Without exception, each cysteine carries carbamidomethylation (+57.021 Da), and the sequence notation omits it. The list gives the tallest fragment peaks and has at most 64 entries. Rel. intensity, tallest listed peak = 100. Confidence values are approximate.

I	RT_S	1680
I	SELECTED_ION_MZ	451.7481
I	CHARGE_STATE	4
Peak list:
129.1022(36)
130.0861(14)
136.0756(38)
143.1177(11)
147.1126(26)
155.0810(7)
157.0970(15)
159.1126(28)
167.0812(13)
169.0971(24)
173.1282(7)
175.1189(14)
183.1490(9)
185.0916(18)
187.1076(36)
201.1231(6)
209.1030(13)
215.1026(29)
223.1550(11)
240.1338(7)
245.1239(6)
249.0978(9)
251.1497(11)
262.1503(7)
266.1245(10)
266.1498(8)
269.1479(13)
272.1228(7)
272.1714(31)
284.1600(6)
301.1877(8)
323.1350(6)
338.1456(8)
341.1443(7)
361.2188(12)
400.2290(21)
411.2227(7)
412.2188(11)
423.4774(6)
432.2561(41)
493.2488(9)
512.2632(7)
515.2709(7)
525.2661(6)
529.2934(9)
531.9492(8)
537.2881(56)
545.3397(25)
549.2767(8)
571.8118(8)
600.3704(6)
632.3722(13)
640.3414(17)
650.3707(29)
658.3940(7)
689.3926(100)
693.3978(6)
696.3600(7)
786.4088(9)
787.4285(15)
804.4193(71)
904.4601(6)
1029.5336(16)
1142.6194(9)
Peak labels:
m/z 537.2881: y4
m/z 272.1714: y2
m/z 650.3707: y5
m/z 400.2290: y3
m/z 640.3414: y10 2+
m/z 1029.5336: y8
m/z 787.4285: y6
m/z 175.1189: y1
m/z 269.1479: y4 2+
m/z 412.2188: internal-PSVQ
m/z 493.2488: internal-QHIN
m/z 1142.6194: y9
m/z 183.1490: a2
m/z 531.9492: y13 3+
m/z 266.1498: internal-PSV-H2O
m/z 549.2767: internal-PSVQH
m/z 571.8118: y9 2+
m/z 515.2709: y8 2+
m/z 423.4774: y14 4+
m/z 284.1600: internal-PSV
Ranked matches:
1) LPSVQHINQHIHQPR: 99%
Mods: none
Molecular formula: C79H126N28O21
Calculated mass: 1802.9652 Da
Precursor error: -1.1 ppm
Intensity explained: 29%
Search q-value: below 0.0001
Species: Dicentrarchus labrax
Observed mass: 1802.963 Da
Stretches of unproven order: S3-Q5, N8-Q9

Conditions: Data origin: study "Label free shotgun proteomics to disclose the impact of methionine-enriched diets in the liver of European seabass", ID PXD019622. In terms of species, the sample is from Dicentrarchus labrax. The protein sample was treated with trypsin for digestion. MS/MS acquired on Q Exactive.